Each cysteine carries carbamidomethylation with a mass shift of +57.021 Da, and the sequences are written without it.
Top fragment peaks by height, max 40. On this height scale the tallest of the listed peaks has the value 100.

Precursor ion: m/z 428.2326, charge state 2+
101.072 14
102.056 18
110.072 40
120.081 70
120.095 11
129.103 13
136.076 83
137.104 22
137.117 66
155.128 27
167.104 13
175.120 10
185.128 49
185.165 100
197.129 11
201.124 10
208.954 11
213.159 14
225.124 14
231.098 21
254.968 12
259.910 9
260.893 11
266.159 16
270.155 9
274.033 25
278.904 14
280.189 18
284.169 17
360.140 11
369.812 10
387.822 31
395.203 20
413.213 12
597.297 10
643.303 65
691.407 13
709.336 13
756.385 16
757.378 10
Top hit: VITEEEK(+8.01)
Certainty: very strong
Chemical formula: C30[13C]6H62N6[15N]2O15; Error: +3.5 ppm; Share of listed intensity explained: 40%; Bonds covered: 5 of 6; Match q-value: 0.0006; Order not fixed by the main ion series: T3-E4
Peak assignments:
  185.165 a2
  137.117 y1-18
  643.303 y5
  155.128 y1
  395.203 y3-18
  102.056 E immonium
  284.169 y2
  266.159 y2-18
  756.385 y6
  213.159 b2
  413.213 y3
  360.140 int. TEE

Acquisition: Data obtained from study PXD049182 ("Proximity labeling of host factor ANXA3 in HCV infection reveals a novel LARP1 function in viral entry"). Experimental condition: organism: Homo sapiens; hepatitis C virus; strain: Huh7.5; material: cell lysate streptavidin pull-down; extract: biotinylated proteins, streptavidin enrichment, in-gel trypsin digest. The protein sample was treated with trypsin for digestion. Acquisition details: instrument Q Exactive, fragmentation HCD.